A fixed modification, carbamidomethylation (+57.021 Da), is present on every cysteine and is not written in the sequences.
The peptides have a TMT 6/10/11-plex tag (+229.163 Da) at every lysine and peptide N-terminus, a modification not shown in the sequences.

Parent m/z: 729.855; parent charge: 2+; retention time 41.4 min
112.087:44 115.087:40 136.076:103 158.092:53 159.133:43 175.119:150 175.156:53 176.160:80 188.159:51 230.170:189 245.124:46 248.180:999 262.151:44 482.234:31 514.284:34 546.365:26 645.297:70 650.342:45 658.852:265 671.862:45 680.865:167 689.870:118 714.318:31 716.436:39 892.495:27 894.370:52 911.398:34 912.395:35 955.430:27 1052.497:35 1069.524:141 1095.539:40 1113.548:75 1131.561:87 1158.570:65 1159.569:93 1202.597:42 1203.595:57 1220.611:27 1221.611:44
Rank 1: not identified

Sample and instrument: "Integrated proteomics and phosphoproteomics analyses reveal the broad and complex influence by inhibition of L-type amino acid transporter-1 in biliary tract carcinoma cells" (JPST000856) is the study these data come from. Sample species: Homo sapiens. Conditions of this sample: strain: KKU-213; material: biliary tract cancer cells; extract: IMAC phosphopeptide enrichment. The digest was prepared with trypsin. Data were collected on Q Exactive.